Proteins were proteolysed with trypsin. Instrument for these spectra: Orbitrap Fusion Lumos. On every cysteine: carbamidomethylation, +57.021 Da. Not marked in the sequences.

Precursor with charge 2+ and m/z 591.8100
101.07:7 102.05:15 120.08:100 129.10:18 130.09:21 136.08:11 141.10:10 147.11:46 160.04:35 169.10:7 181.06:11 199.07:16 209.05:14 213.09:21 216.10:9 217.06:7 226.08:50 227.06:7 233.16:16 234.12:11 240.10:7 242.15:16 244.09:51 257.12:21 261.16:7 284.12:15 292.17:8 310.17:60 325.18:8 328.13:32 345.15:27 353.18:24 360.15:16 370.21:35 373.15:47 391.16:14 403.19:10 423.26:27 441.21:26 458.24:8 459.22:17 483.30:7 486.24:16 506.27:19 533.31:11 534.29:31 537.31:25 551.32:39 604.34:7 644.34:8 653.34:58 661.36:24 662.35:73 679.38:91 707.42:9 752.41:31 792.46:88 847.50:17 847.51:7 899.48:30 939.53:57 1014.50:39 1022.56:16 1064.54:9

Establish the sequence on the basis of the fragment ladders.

The precursor has m/z 591.8100 and charge 2+, which gives a neutral mass of 1181.605 Da.

From the C-terminus, the y series, with water plus one proton (19.018) as its origin:
y1 147.11: +128.09 = K
y2 310.17: +163.06 = Y
y3 423.26: +113.09 = L/I
y4 551.32: +128.06 = Q
y5 679.38: +128.06 = Q
y6 792.46: +113.08 = L/I
y7 939.53: +147.07 = F
Remaining mass between the last y ion and MH+: 243.08 = a mass that would fit D + Q, or E + N, or G + W

b series, reading in from the N-terminus, initial value a proton (1.007):
b2 244.09: +243.08 = a mass that would fit D + Q, or E + N, or G + W
b3 391.16: +147.07 = F

Combined: [243.08 Da]FLQQLYK. These steps give only the mass of each gap. L = Leu or Ile.

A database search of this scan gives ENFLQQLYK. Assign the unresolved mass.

EN accounts for the 243.08 gap (calc. 243.086).
Whole peptide: calculated 1181.608 Da, measured 1181.605.

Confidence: 99%
Assignments: y1 at 147.11; y2 at 310.17; y3 at 423.26; y4 at 551.32; y5 at 679.38; y6 at 792.46; y7 at 939.53; b2 at 244.09; b3 at 391.16; y1-H2O at 129.10; y1-NH3 at 130.09; y2-H2O at 292.17; y4-H2O at 533.31; y4-NH3 at 534.29; y5-NH3 at 662.35; b2-H2O at 226.08; b2-NH3 at 227.06; b3-H2O at 373.15; b4-H2O at 486.24; a1 at 102.05; a2 at 216.10; internal FL-CO at 233.16; internal LQ at 242.15; internal QQ at 257.12; internal FL at 261.16; internal LQQ at 370.21; imm Q at 101.07; imm F at 120.08; imm Y at 136.08